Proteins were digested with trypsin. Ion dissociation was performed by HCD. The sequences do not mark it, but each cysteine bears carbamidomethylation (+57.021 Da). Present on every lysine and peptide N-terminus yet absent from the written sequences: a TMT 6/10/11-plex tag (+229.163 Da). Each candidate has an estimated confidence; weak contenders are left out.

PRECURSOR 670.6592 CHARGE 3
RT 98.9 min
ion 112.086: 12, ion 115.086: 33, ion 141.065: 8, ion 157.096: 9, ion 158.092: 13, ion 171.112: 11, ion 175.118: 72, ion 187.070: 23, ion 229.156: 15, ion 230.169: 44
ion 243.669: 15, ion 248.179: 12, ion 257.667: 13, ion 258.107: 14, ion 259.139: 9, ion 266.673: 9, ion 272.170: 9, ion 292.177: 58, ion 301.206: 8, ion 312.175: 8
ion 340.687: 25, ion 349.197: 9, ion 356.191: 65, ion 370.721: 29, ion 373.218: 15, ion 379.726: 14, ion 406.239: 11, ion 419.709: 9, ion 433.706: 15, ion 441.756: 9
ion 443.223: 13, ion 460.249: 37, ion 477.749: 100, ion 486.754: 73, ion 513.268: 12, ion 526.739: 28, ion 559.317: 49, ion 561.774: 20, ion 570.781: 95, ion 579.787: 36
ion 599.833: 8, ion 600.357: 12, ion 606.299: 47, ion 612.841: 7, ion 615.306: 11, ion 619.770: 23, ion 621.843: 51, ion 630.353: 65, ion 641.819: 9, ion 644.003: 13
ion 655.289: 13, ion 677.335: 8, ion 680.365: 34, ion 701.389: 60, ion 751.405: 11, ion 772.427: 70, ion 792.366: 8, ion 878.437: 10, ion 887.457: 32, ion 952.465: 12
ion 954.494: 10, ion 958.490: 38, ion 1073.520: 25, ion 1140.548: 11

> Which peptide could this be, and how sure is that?
ARGS(ph)GGAADADAAAVSPTR
Assignment confidence: 0.99

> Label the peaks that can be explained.
Imm-R-17	112.086
y(1)-17	158.092
internal AV	171.112
y(1)	175.118
internal AD	187.070
b(2)^2+	229.156
intact tag	230.169
b(3)^2+	257.667
internal AAD	258.107
y(2)-17	259.139
b(4)-98^2+	292.177
b(1)	301.206
b(6)-98^2+	349.197
y(3)-17	356.191
y(3)	373.218
b(7)^2+	433.706
y(4)-17	443.223
y(4)	460.249
b(9)-98^2+	477.749
b(10)-98^2+	513.268
b(9)^2+	526.739
y(5)	559.317
b(11)-98^2+	570.781
b(12)-98^2+	606.299
b(11)^2+	619.770
y(6)	630.353
b(13)-98^2+	641.819
b(12)^2+	655.289
b(14)-98^2+	677.335
y(7)	701.389
y(8)	772.427
y(9)	887.457
b(9)-98	954.494
y(10)	958.490
y(11)	1073.520
b(11)-98	1140.548